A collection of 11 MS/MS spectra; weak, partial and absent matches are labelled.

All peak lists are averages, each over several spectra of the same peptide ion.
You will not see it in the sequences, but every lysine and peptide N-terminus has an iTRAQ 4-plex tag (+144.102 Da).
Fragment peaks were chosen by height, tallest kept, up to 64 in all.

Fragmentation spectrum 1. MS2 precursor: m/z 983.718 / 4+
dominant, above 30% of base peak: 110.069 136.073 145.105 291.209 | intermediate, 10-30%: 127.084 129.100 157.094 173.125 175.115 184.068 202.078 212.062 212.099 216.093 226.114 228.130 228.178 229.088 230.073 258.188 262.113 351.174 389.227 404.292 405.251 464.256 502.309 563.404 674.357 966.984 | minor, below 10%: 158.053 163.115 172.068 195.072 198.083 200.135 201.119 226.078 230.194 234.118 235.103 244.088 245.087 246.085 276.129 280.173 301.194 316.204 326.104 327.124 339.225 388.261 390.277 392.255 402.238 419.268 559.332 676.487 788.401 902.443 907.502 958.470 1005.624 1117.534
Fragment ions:
291.209 y1 +K
563.404 y2 +K
676.487 y3 +L
1005.624 y6 +SNQ
966.984 y14 2+
258.188 b1 +L
389.227 b2 +M
502.309 b3 +L
559.332 b4 +G
674.357 b5 +D
788.401 b6 +N
902.443 b7 +N
1117.534 b9 +TN
958.470 y14-NH3 2+
230.194 a1
327.124 internal-PND
145.105 cleaved tag
Top hit: LMLGDNNTNMNDFNFNPNDQNNNMSNQLKK [good, 90%]

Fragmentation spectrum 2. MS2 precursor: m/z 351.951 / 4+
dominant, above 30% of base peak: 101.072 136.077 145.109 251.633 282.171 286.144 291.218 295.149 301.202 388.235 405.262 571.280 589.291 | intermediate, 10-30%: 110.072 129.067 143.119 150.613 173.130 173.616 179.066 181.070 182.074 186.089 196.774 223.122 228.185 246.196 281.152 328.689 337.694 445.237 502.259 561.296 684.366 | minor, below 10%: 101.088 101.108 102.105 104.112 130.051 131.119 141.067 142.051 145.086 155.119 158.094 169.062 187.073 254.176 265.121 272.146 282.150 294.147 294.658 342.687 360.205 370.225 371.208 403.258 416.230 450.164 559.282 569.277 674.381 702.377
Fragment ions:
291.218 y1 +K
405.262 y2 +N
282.171 b1 +H
445.237 b2 +Y
223.122 b2 2+
502.259 b3 +G
251.633 b3 2+
589.291 b4 +S
295.149 b4 2+
702.377 b5 +L
388.235 y2-NH3
571.280 b4-H2O
286.144 b4-H2O 2+
684.366 b5-H2O
342.687 b5-H2O 2+
254.176 a1
561.296 a4
674.381 a5
158.094 internal-QG-CO
186.089 internal-QG
101.072 imm(Q)
110.072 imm(H)
136.077 imm(Y)
145.109 cleaved tag
Top hit: HYGSLQGLNK [firm, 99%]

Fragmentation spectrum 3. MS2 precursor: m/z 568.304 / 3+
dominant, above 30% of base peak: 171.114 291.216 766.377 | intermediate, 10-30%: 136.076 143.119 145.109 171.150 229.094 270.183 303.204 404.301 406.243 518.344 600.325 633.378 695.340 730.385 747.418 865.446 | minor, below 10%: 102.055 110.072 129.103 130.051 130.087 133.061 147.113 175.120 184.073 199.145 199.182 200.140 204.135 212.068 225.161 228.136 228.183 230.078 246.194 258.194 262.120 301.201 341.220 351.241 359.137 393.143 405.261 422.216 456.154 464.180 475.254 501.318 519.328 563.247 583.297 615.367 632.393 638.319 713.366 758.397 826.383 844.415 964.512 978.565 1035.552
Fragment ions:
291.216 y1 +K
406.243 y2 +D
519.328 y3 +L
633.378 y4 +N
747.418 y5 +N
258.194 b1 +I
600.325 b4 +NNN
501.318 y3-H2O
615.367 y4-H2O
730.385 y5-NH3
583.297 b4-NH3
826.383 b6-NH3
102.055 imm(E)
145.109 cleaved tag
Top hit: INNNENINNLDK [firm, 99%]

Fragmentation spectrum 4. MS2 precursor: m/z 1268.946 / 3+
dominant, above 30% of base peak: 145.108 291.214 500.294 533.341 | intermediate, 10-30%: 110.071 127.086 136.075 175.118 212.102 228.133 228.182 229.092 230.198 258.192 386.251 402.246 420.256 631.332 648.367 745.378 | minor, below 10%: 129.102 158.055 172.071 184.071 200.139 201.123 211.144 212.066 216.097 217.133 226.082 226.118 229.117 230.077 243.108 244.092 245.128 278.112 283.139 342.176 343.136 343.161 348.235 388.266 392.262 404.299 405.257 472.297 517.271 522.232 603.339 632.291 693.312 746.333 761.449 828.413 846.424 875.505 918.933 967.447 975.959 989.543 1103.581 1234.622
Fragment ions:
291.214 y1 +K
420.256 y2 +E
533.341 y3 +L
648.367 y4 +D
761.449 y5 +I
989.543 y7 +NN
1103.581 y8 +N
1234.622 y9 +M
258.192 b1 +I
386.251 b2 +Q
500.294 b3 +N
631.332 b4 +M
745.378 b5 +N
846.424 b6 +T
918.933 b13 2+
975.959 b14 2+ +N
402.246 y2-H2O
828.413 b6-H2O
967.447 b14-NH3 2+
230.198 a1
472.297 a3
603.339 a4
200.139 internal-NI-CO
201.123 internal-ID-CO
212.102 internal-NP
216.097 internal-NT
217.133 internal-MI-CO
228.133 internal-NI
229.092 internal-NN
229.117 internal-ID
230.077 internal-DN
243.108 internal-QN
245.128 internal-MI
278.112 internal-YN
342.176 internal-NNI
343.136 internal-NNN
343.161 internal-NID
517.271 internal-DKE
522.232 internal-NPFY
632.291 internal-DDKE
136.075 imm(Y)
145.108 cleaved tag
Top hit: IQNMNTMIDDKEDNPFYNVMNNNIDLEK [firm, 99%]

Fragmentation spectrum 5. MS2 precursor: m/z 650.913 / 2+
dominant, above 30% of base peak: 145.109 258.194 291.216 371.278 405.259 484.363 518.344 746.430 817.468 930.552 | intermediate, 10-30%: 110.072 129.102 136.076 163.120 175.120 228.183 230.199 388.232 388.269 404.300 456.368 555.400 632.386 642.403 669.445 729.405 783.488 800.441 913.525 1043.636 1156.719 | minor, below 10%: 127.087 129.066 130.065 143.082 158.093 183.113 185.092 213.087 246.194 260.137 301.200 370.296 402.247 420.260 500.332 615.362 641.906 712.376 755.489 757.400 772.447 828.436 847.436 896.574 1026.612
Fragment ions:
291.216 y1 +K
405.259 y2 +N
518.344 y3 +L
632.386 y4 +N
746.430 y5 +N
817.468 y6 +A
930.552 y7 +L
1043.636 y8 +L
258.194 b1 +L
371.278 b2 +L
484.363 b3 +L
555.400 b4 +A
669.445 b5 +N
783.488 b6 +N
896.574 b7 +L
388.232 y2-NH3
500.332 y3-H2O
615.362 y4-NH3
729.405 y5-NH3
800.441 y6-NH3
913.525 y7-NH3
1026.612 y8-NH3
230.199 a1
456.368 a3
755.489 a6
641.906 parent-H2O 2+
642.403 parent-NH3 2+
145.109 cleaved tag
Top hit: LLLANNLNK [firm, 99%]

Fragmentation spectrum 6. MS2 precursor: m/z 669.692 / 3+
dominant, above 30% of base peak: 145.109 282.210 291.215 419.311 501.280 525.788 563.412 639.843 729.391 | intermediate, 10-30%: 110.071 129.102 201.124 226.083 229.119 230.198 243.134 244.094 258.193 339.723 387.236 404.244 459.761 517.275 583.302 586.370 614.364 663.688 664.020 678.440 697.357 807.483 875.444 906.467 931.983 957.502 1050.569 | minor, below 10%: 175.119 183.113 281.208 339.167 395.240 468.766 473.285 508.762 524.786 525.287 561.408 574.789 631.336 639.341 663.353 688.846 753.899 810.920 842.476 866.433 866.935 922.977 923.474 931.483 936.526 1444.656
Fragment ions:
291.215 y1 +K
563.412 y2 +K
282.210 y2 2+
678.440 y3 +D
339.723 y3 2+
807.483 y4 +E
404.244 y4 2+
936.526 y5 +E
468.766 y5 2+
1050.569 y6 +N
525.788 y6 2+
583.302 y7 2+ +D
639.843 y8 2+ +L
697.357 y9 2+ +D
753.899 y10 2+ +I
810.920 y11 2+ +N
875.444 y12 2+ +E
258.193 b1 +I
387.236 b2 +E
501.280 b3 +N
614.364 b4 +I
729.391 b5 +D
842.476 b6 +L
957.502 b7 +D
1444.656 b11
395.240 y4-H2O 2+
459.761 y5-H2O 2+
517.275 y6-NH3 2+
574.789 y7-NH3 2+
631.336 y8-NH3 2+
688.846 y9-NH3 2+
866.433 y12-H2O 2+
866.935 y12-NH3 2+
230.198 a1
473.285 a3
586.370 a4
663.688 parent-H2O 3+
664.020 parent-NH3 3+
201.124 internal-ID-CO
226.083 internal-EN-H2O
229.119 internal-ID
244.094 internal-EN
145.109 cleaved tag
Top hit: IENIDLDNEEDKK [firm, 99%]

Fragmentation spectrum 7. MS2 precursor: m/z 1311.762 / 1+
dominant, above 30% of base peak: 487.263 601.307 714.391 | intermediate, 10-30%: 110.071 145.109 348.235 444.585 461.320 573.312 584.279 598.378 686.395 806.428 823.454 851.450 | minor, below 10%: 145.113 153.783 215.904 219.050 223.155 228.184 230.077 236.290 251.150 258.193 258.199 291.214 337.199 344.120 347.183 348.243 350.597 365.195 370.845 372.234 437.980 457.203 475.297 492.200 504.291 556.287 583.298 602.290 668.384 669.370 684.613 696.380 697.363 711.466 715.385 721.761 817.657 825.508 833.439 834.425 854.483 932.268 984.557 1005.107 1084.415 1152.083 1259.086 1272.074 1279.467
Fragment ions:
291.214 y1 +K
348.235 y2 +G
461.320 y3 +L
598.378 y4 +H
711.466 y5 +L
825.508 y6 +N
258.193 b1 +L
372.234 b2 +N
487.263 b3 +D
601.307 b4 +N
714.391 b5 +L
851.450 b6 +H
583.298 b4-H2O
584.279 b4-NH3
696.380 b5-H2O
697.363 b5-NH3
833.439 b6-H2O
834.425 b6-NH3
573.312 a4
686.395 a5
823.454 a6
223.155 internal-LH-CO
230.077 internal-ND
251.150 internal-LH
344.120 internal-NDN
365.195 internal-NLH
457.203 internal-NDNL
110.071 imm(H)
145.109 cleaved tag
715.385 b5 isotope
Top hit: LNDNLHLGK [firm, 99%]

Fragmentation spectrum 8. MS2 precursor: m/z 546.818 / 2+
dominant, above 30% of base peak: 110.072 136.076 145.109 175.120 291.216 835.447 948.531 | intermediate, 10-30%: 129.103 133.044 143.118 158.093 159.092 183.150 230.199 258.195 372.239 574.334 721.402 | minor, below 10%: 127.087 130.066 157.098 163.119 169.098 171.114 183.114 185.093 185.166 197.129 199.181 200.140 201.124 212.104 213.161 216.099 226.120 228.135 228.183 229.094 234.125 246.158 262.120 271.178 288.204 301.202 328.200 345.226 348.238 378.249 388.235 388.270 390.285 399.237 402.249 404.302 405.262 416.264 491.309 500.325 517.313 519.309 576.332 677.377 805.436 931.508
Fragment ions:
175.120 y1 +R
288.204 y2 +L
345.226 y3 +G
416.264 y4 +A
517.313 y5 +T
574.334 y6 +G
721.402 y7 +F
835.447 y8 +N
258.195 b1 +L
372.239 b2 +N
519.309 b3 +F
576.332 b4 +G
677.377 b5 +T
805.436 b7 +AG
158.093 y1-NH3
271.178 y2-NH3
328.200 y3-NH3
399.237 y4-NH3
230.199 a1
491.309 a3
145.109 cleaved tag
Top hit: LNFGTAGLR [firm, 99%]

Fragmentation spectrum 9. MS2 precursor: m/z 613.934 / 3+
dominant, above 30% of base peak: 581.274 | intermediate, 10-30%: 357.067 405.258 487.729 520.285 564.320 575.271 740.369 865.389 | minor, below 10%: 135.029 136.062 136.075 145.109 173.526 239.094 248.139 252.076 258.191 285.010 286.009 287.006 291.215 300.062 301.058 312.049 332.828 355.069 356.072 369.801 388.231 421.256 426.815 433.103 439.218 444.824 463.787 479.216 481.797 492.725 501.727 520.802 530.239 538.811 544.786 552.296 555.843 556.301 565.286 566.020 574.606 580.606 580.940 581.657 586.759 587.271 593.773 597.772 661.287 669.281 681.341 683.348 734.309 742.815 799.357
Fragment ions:
291.215 y1 +K
405.258 y2 +N
520.285 y3 +D
683.348 y4 +Y
740.369 y5 +G
439.218 y6 2+ +H
258.191 b1 +I
421.256 b2 +Y
552.296 b3 +M
681.341 b4 +E
388.231 y2-NH3
487.729 y7-H2O 2+
661.287 y10-H3PO4 2+
742.815 y11-H3PO4 2+
865.389 b6-H3PO4
501.727 b7-H3PO4 2+
530.239 b8-H3PO4 2+
669.281 b10-H3PO4 2+
581.274 parent-H3PO4 3+
136.075 imm(Y)
145.109 cleaved tag
Top hit: IYMES[Phospho]DHGYDNK [firm, 99%]

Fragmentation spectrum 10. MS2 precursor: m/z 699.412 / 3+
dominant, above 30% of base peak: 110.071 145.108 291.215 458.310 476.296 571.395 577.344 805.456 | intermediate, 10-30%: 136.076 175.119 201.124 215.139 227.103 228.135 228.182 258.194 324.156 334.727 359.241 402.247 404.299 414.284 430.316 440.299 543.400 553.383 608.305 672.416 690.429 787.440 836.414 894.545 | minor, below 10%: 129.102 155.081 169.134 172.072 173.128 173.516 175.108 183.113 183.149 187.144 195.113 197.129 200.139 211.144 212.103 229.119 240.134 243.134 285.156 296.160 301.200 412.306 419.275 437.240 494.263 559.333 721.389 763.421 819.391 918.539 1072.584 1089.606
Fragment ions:
291.215 y1 +K
419.275 y2 +Q
476.296 y3 +G
577.344 y4 +T
690.429 y5 +L
805.456 y6 +D
918.539 y7 +L
1089.606 y9 +GN
763.421 y13 2+
258.194 b1 +L
359.241 b2 +T
458.310 b3 +V
571.395 b4 +L
894.545 b7 +PPE
402.247 y2-NH3
559.333 y4-H2O
672.416 y5-H2O
787.440 y6-H2O
1072.584 y9-NH3
440.299 b3-H2O
553.383 b4-H2O
430.316 a3
543.400 a4
172.072 internal-GN
173.128 internal-TV-CO
183.113 internal-TV-H2O
183.149 internal-LP-CO
187.144 internal-LT-CO
195.113 internal-PP
197.129 internal-LT-H2O
200.139 internal-NL-CO
201.124 internal-TV
211.144 internal-LP
215.139 internal-LT
227.103 internal-PE
228.135 internal-NL
229.119 internal-LD
243.134 internal-EL
285.156 internal-LGN
324.156 internal-PPE
437.240 internal-LPPE
494.263 internal-PPELG
608.305 internal-PPELGN
145.108 cleaved tag
Top hit: LTVLPPELGNLDLTGQK [firm, 99%]

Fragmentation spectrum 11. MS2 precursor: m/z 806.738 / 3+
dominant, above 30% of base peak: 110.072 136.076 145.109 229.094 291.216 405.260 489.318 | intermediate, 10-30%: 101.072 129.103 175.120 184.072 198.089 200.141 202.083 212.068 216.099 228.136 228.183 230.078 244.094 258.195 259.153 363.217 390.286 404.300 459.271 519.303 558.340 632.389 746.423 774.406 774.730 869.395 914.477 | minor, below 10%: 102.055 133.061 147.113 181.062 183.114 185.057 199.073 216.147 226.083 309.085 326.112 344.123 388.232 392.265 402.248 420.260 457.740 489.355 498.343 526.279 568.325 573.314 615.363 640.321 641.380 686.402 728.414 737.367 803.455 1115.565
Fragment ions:
291.216 y1 +K
392.265 y2 +T
489.318 y3 +P
258.195 b1 +I
558.340 y4-H3PO4
746.423 y6-H3PO4
914.477 b8-H2O
1115.565 b10-NH3
101.072 imm(Q)
145.109 cleaved tag
Top hit: IPSTSNSTLSSQQVSTS[Phospho]PTK [speculative, 35%]; or IPSTS[Phospho]NSTLSSQQVSTSPTK [speculative, 15%]; or IPS[Phospho]TSNSTLSSQQVSTSPTK [speculative, 15%]; or IPSTSNS[Phospho]TLSSQQVSTSPTK [speculative, 10%]; or another sequence or form [speculative, 25%]
The peaks do not settle the modification site.

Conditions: Derived from Plasmodium falciparum. Fragmentation type: HCD.